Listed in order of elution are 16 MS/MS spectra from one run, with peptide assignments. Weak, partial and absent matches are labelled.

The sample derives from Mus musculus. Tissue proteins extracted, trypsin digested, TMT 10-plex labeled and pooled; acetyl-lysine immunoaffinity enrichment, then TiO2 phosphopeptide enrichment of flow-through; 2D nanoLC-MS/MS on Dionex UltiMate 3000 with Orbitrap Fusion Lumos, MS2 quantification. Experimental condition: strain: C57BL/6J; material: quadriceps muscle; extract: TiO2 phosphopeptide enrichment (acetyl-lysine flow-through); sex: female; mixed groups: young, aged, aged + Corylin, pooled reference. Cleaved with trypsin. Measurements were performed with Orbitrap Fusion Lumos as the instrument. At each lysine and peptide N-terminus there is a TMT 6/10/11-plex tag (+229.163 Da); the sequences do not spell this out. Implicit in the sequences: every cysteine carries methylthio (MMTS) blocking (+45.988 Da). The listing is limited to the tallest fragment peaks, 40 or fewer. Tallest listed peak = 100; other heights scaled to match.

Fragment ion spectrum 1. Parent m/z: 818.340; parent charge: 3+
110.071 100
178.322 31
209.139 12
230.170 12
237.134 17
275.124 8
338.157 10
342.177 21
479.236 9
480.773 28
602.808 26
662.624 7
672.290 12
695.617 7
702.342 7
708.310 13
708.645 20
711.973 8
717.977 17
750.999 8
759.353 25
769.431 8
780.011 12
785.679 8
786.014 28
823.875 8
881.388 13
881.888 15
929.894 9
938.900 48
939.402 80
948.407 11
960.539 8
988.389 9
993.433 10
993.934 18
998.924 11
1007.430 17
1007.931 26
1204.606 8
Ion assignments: no assignments
Peptide call: none found

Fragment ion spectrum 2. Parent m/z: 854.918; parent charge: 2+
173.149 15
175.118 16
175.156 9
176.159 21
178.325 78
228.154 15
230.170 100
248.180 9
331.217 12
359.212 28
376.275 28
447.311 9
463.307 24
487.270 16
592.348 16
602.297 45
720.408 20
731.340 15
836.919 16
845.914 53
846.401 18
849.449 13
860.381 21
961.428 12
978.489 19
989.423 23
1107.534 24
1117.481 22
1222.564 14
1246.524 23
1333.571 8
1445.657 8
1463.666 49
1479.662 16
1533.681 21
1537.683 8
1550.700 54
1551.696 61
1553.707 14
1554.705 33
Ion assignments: 376.275 [y1 +K], 463.307 [y2 +S], 592.348 [y3 +E], 720.408 [y4 +Q], 849.449 [y5 +E], 978.489 [y6 +E], 1107.534 [y7 +E], 1222.564 [y8 +D], 359.212 [b1 +E], 487.270 [b2 +Q], 602.297 [b3 +D], 731.340 [b4 +E], 860.381 [b5 +E], 989.423 [b6 +E], 1117.481 [b7 +Q], 1246.524 [b8 +E], 331.217 [a1], 961.428 [a6], 845.914 [precursor-H2O++], 846.401 [precursor-NH3++], 230.170 [cleaved tag]
Peptide call: EQDEEEQESK (75%)

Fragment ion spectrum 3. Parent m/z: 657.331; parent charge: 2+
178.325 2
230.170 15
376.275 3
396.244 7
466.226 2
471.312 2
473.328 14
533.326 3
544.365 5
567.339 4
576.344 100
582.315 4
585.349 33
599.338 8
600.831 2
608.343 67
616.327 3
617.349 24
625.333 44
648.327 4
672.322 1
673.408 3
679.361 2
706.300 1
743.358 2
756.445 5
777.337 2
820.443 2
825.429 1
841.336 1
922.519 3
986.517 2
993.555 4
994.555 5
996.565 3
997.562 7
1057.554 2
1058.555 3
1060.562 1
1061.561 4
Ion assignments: 376.275 [y1 +K], 473.328 [y2 +P], 544.365 [y3 +A], 673.408 [y4 +E], 820.443 [y5 +M[Oxidation]], 841.336 [b5], 756.445 [y5-CH4SO], 396.244 [b2-H3PO4], 672.322 [b4-H3PO4], 706.300 [b4-CH4SO], 743.358 [b5-H3PO4], 777.337 [b5-CH4SO], 466.226 [a2], 608.343 [precursor-H3PO4++], 625.333 [precursor-CH4SO++], 648.327 [precursor-H2O++], 230.170 [cleaved tag]
Peptide call: PS[Phospho]M[Oxidation]EAPK (95%)

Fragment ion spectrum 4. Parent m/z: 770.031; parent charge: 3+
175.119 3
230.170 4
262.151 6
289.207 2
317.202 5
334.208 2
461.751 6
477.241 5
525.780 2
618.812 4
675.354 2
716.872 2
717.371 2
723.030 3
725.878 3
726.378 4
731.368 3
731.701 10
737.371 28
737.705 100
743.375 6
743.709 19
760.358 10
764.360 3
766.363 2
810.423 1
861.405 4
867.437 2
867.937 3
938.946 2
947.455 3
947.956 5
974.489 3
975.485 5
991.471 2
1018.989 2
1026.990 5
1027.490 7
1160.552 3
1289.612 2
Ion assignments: 175.119 [y1 +R], 262.151 [y2 +S], 477.241 [y4 +SQ], 317.202 [b1 +S], 334.208 [b4++ +PPR], 461.751 [b7-H3PO4++], 525.780 [b8-H3PO4++], 618.812 [b10-H3PO4++], 675.354 [b11-H3PO4++], 725.878 [b12-H3PO4++], 974.489 [b17-H3PO4++], 289.207 [a1], 230.170 [cleaved tag], 726.378 [b12-H3PO4++ M+1]
Peptide call: SPPREGS[Phospho]QGELTPANSQSR picked at isotope +1 (60%)

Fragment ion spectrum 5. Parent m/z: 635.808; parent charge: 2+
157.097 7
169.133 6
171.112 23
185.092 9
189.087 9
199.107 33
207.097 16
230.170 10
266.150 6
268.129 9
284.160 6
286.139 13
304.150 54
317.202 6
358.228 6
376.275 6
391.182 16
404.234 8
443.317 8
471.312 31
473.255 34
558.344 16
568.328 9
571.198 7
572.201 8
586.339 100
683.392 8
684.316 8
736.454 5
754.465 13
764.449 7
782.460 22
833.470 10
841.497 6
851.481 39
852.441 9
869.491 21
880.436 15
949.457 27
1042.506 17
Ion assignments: 207.097 [y2 +TS], 304.150 [y3 +P], 391.182 [y4 +S], 317.202 [b1 +S], 404.234 [b2 +S], 684.316 [b4 +S[Phospho]L], 880.436 [b6 +PV], 189.087 [y2-H2O], 286.139 [y3-H2O], 473.255 [b3-H3PO4], 586.339 [b4-H3PO4], 683.392 [b5-H3PO4], 782.460 [b6-H3PO4], 869.491 [b7-H3PO4], 949.457 [b7-H2O], 852.441 [a6], 157.097 [internal-SP-CO], 171.112 [internal-PT-CO], 185.092 [internal-SP], 199.107 [internal-PT], 266.150 [internal-PVS-H2O], 284.160 [internal-PVS], 230.170 [cleaved tag]
Peptide call: SSS[Phospho]LPVSPTS (98%)

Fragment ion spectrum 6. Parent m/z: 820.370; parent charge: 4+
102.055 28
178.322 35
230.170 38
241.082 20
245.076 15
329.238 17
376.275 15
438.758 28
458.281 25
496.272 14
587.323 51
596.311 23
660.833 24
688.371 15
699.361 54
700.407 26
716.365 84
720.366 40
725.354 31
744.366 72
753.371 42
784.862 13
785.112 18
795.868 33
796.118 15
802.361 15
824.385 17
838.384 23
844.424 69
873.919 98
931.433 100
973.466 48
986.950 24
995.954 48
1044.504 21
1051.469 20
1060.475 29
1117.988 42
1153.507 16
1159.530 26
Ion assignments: 376.275 [y1 +K], 438.758 [y6++], 496.272 [y7++ +D], 596.311 [y9++ +AE], 660.833 [y10++ +E], 725.354 [y11++ +E], 824.385 [y13++ +S[Dehydrated]E], 873.919 [y14++ +V], 931.433 [y15++ +D], 995.954 [y16++ +E], 1060.475 [y17++ +E], 1117.988 [y18++ +D], 1153.507 [y19++ +A], 329.238 [b1 +V], 458.281 [b2 +E], 587.323 [b3 +E], 716.365 [b4 +E], 844.424 [b5 +Q], 973.466 [b6 +E], 1044.504 [b7 +A], 1159.530 [b8 +D], 986.950 [y16-H2O++], 1051.469 [y17-H2O++], 688.371 [a4], 245.076 [internal-DE], 102.055 [Imm-E], 230.170 [cleaved tag]
Peptide call: VEEEQEADEEDVS[Dehydrated]EEEAEDREGASK (75%); alternatively VEEEQEADEEDVSE[Dehydrated]EEAEDREGASK (15%)

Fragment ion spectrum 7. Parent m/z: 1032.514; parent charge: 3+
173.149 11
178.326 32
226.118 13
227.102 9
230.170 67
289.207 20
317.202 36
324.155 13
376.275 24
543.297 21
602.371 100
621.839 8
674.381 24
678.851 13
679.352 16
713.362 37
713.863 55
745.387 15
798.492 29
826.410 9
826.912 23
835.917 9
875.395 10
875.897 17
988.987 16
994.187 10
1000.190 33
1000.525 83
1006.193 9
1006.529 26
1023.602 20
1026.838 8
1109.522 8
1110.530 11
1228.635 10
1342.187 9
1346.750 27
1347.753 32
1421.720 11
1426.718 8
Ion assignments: 376.275 [y1 +K], 602.371 [y3 +PE], 798.492 [y5 +PV], 1023.602 [y7 +PQ], 1346.750 [y10 +PPE], 317.202 [b1 +S], 543.297 [b3 +PE], 678.851 [b11++], 875.395 [b14++ +S[Phospho]PQ[Deamidated]], 1000.525 [y16-H3PO4++], 713.362 [b12-H3PO4++], 826.410 [b14-H3PO4++], 289.207 [a1], 1026.838 [precursor-NH3+++], 226.118 [internal-PQ], 227.102 [internal-PE], 324.155 [internal-PEP], 230.170 [cleaved tag], 679.352 [b11++ M+1], 713.863 [b12-H3PO4++ M+1], 875.897 [b14++ M+1], 1347.753 [y10 M+1]
Peptide call: SPEPSAVTSRDS[Phospho]PQ[Deamidated]PPEPQPVPEK (90%)

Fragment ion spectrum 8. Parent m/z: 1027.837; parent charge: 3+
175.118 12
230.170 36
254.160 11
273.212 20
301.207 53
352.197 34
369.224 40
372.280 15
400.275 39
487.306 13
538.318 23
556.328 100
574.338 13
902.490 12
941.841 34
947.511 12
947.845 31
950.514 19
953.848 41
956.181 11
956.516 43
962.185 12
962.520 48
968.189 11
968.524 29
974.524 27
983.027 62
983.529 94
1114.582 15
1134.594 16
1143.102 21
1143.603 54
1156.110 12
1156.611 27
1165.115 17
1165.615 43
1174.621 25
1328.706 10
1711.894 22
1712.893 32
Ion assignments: 175.118 [y1 +R], 369.224 [y3 +PP], 1114.582 [y11], 1328.706 [y13 +TI], 1711.894 [y18], 983.027 [y20++ +PR], 301.207 [b1 +A], 400.275 [b2 +V], 487.306 [b3 +S], 254.160 [y2-H2O], 352.197 [y3-NH3], 1165.115 [y24-H3PO4++], 556.328 [b4-H3PO4], 273.212 [a1], 372.280 [a2], 230.170 [cleaved tag], 983.529 [y20++ M+1], 1165.615 [y24-H3PO4++ M+1], 1712.893 [y18 M+1]
Peptide call: AVSS[Phospho]PPTS[Phospho]PRPGSAATISSSASNIVPPR picked at isotope +1 (70%); alternatively AVSSPPT[Phospho]S[Phospho]PRPGSAATISSSASNIVPPR picked at isotope +1 (15%)

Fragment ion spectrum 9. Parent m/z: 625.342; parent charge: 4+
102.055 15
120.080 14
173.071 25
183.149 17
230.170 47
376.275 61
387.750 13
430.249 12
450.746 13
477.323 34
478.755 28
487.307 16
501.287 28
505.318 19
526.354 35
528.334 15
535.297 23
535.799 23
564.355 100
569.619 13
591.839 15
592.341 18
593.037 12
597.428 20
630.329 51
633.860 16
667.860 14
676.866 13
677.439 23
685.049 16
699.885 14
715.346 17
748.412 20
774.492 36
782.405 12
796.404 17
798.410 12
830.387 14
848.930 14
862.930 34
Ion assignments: 376.275 [y1 +K], 477.323 [y2 +T], 564.355 [y3 +S], 677.439 [y4 +L], 774.492 [y5 +P], 387.750 [y5++], 430.249 [b2 +AE], 501.287 [b3 +A], 630.329 [b4 +E], 676.866 [b7++ +W[Dioxidation]FK], 798.410 [b9++ +EN], 862.930 [b10++ +E], 830.387 [b5-H2O], 667.860 [b7-H2O++], 487.307 [internal-KE], 102.055 [Imm-E], 120.080 [Imm-F], 230.170 [cleaved tag]
Peptide call: AEAEW[Dioxidation]FKENEPLSTK (85%)

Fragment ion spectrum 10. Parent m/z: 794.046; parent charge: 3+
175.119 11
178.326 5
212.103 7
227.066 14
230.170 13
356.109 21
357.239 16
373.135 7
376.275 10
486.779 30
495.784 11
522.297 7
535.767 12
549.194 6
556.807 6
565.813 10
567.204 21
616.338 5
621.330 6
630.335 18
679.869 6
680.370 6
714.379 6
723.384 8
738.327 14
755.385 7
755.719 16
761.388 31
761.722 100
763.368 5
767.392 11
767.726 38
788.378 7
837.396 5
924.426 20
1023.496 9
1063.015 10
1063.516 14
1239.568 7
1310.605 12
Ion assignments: 175.119 [y1 +R], 738.327 [y6], 837.396 [y7 +V], 924.426 [y8 +S], 1023.496 [y9 +V], 1239.568 [y11 +SE], 1310.605 [y12 +A], 535.767 [b6++], 357.239 [b3-H2O++], 486.779 [b6-H3PO4++], 522.297 [b7-H3PO4++], 565.813 [b8-H3PO4++], 630.335 [b9-H3PO4++], 679.869 [b10-H3PO4++], 723.384 [b11-H3PO4++], 763.368 [b11-H2O++], 761.388 [precursor-H3PO4+++], 788.378 [precursor-NH3+++], 230.170 [cleaved tag], 680.370 [b10-H3PO4++ M+1]
Peptide call: KGSS[Phospho]GN[Deamidated]ASEVSVACLTER (90%)

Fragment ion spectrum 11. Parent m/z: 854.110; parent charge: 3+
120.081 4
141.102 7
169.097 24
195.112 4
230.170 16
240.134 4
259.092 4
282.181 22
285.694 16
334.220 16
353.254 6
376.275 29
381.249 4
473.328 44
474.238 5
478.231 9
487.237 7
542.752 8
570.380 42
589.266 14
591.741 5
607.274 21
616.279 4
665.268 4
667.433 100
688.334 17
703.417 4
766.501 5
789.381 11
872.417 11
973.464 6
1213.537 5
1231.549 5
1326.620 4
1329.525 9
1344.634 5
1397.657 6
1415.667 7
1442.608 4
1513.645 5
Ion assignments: 376.275 [y1 +K], 473.328 [y2 +P], 570.380 [y3 +P], 285.694 [y3++], 667.433 [y4 +P], 334.220 [y4++], 766.501 [y5 +V], 474.238 [b2 +ED], 589.266 [b3 +D], 688.334 [b4 +V], 789.381 [b5 +T], 1329.525 [b9], 1442.608 [b10 +L], 1513.645 [b11 +A], 872.417 [b6-H3PO4], 973.464 [b7-H3PO4], 1231.549 [b9-H3PO4], 1344.634 [b10-H3PO4], 1415.667 [b11-H3PO4], 141.102 [internal-AP-CO], 169.097 [internal-AP], 195.112 [internal-PP], 240.134 [internal-APA], 259.092 [internal-EE], 282.181 [internal-LAP], 381.249 [internal-PALV], 230.170 [cleaved tag]
Peptide call: EDDVTT[Phospho]TEELAPALVPPPK (70%); alternatively EDDVTTT[Phospho]EELAPALVPPPK (25%)

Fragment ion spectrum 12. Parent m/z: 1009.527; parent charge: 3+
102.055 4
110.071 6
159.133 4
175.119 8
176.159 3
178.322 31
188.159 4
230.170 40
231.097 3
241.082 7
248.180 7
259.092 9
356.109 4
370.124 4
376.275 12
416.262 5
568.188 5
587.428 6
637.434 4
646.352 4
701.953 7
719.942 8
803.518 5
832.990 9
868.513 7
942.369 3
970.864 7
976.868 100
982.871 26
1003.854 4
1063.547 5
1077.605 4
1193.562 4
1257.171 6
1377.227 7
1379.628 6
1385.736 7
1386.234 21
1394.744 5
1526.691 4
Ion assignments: 175.119 [y1 +R], 416.262 [y4 +VAA], 646.352 [y6 +TE], 587.428 [b1 +K], 803.518 [b3-H3PO4], 637.434 [b5-H3PO4++], 701.953 [b6-H3PO4++], 868.513 [b9-H3PO4++], 1077.605 [b13-H3PO4++], 1377.227 [b19-H3PO4++], 102.055 [Imm-E], 230.170 [cleaved tag]
Peptide call: KFS[Phospho]LKEFGETTSEQTEVAAR picked at isotope +1 (90%)

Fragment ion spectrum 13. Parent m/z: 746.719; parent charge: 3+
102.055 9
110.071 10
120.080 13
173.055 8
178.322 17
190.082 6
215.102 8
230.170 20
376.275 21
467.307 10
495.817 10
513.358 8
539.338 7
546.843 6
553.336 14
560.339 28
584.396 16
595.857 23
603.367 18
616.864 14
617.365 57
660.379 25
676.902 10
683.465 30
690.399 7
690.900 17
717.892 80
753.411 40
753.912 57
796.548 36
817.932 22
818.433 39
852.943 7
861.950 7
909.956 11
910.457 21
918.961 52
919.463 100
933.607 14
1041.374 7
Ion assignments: 513.358 [b3 +LGI], 584.396 [b4 +A], 683.465 [b5 +V], 796.548 [b6 +I], 933.607 [b7 +H], 467.307 [b7++], 495.817 [b8++ +G], 560.339 [b9++ +E], 595.857 [b10++ +A], 173.055 [y2-H2O], 909.956 [b16-NH3++], 102.055 [Imm-E], 110.071 [Imm-H], 230.170 [cleaved tag], 910.457 [b16-NH3++ M+1]
Peptide call: LGIAVIHGEAQDAESDLVDG (90%)

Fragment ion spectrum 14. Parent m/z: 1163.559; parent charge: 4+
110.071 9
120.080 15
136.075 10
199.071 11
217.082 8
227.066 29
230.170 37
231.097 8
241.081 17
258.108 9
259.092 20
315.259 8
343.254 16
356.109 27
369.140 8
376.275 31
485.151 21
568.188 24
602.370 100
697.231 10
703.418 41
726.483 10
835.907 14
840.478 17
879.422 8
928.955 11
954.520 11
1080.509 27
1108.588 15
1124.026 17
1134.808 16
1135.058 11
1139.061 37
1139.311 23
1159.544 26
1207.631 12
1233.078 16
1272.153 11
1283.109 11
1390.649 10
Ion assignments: 376.275 [y1 +K], 602.370 [y3 +PE], 703.418 [y4 +T], 840.478 [y5 +H], 954.520 [y6 +N], 343.254 [b1 +I], 835.907 [b12-H3PO4++], 879.422 [b13-H3PO4++], 928.955 [b14-H3PO4++], 1080.509 [b17-H3PO4++], 1124.026 [b18-H3PO4++], 1159.544 [b19-H3PO4++], 1233.078 [b20-H3PO4++], 1390.649 [b23-H3PO4++], 315.259 [a1], 199.071 [internal-ES-H2O], 217.082 [internal-ES], 231.097 [internal-EE-CO], 241.081 [internal-EE-H2O], 259.092 [internal-EE], 110.071 [Imm-H], 120.080 [Imm-F], 136.075 [Imm-Y], 230.170 [cleaved tag]
Peptide call: ITLS[Phospho]EEEREENESVSTDSAFVSEYSVLQDLNHTPEK picked at isotope +1 (55%); alternatively IT[Phospho]LSEEEREENESVSTDSAFVSEYSVLQDLNHTPEK picked at isotope +1 (30%)

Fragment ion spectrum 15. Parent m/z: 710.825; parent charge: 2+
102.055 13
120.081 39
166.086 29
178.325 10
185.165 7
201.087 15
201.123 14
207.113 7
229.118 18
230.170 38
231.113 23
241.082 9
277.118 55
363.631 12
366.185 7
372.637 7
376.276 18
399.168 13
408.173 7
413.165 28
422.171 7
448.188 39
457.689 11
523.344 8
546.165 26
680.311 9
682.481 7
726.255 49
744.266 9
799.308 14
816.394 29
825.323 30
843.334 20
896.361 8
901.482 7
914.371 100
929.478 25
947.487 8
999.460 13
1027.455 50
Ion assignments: 166.086 [y1 +F], 546.165 [b2 +CS[Phospho]], 744.266 [b4 +PT], 843.334 [b5 +V], 914.371 [b6 +A], 1027.455 [b7 +L], 277.118 [y2-H2O], 448.188 [b2-H3PO4], 726.255 [b4-H2O], 825.323 [b5-H2O], 816.394 [b6-H3PO4], 896.361 [b6-H2O], 929.478 [b7-H3PO4], 999.460 [a7], 201.123 [internal-TV], 229.118 [internal-VE], 102.055 [Imm-E], 120.081 [Imm-F], 230.170 [cleaved tag]
Peptide call: CS[Phospho]PTVALVEF (99%)

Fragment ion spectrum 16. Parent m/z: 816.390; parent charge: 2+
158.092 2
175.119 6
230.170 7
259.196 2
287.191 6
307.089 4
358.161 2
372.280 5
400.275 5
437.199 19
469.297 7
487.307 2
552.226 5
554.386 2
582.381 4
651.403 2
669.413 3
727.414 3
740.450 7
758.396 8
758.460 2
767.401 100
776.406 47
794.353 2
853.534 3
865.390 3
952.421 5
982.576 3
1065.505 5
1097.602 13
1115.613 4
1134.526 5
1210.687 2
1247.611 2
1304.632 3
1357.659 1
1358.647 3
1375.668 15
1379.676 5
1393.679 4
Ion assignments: 175.119 [y1 +R], 437.199 [y3 +LC], 552.226 [y4 +D], 794.353 [y6 +LQ[Deamidated]], 865.390 [y7 +A], 287.191 [b1 +G], 400.275 [b2 +L], 487.307 [b3 +S], 158.092 [y1-NH3], 307.089 [y2-NH3], 1134.526 [y10-H3PO4], 1247.611 [y11-H3PO4], 469.297 [b3-H2O], 582.381 [b4-H2O], 669.413 [b5-H3PO4], 740.450 [b6-H3PO4], 853.534 [b7-H3PO4], 982.576 [b8-H3PO4], 1097.602 [b9-H3PO4], 1210.687 [b10-H3PO4], 259.196 [a1], 372.280 [a2], 358.161 [internal-LQ[Deamidated]D], 230.170 [cleaved tag]
Peptide call: GLSLS[Phospho]ALQ[Deamidated]DLCR (90%)